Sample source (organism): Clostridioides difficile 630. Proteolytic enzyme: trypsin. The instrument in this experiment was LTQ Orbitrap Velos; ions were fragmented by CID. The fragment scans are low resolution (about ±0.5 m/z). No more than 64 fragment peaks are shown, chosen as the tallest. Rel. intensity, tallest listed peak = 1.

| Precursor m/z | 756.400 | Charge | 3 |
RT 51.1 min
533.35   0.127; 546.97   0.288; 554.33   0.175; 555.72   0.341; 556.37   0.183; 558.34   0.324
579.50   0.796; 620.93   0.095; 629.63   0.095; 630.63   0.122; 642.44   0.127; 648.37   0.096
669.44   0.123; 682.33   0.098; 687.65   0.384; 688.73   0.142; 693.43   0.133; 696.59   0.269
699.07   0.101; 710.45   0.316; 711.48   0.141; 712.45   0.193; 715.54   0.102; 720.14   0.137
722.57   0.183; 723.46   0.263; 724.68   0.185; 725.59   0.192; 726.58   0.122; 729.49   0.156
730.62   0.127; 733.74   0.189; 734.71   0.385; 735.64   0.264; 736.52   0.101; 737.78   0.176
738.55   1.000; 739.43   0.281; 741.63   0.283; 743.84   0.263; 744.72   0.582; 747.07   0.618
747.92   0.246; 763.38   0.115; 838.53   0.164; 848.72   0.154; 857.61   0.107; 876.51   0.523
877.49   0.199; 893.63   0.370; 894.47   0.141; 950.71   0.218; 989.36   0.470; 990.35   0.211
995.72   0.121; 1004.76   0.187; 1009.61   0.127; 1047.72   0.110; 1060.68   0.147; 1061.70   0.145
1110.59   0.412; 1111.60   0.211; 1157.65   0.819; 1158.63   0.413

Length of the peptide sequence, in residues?
The peptide has 24 residues.

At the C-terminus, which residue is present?
Lysine, symbol K.

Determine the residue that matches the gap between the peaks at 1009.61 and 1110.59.
The peaks are 100.98 apart, matching threonine (T) with residue mass 101.05.

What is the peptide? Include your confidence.
1) SGKPAIGVGAGNTPAIIDDSADIK (prob. 99%)

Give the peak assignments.
y5 533.35, y6 648.37, y7 763.38, y8 876.51, y10 1060.68, y11 1157.65, y11^2+ 579.50, y14^2+ 715.54, y18^2+ 857.61, b6 554.33, b8 710.45, b10 838.53, b12 1009.61, b13 1110.59, b13^2+ 555.72, b16^2+ 696.59, b22^2+ 1004.76, b8-17 693.43, b8 M+1 711.48, b13 M+1 1111.60, y11 M+1 1158.63

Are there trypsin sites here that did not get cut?
Missed cleavages: none.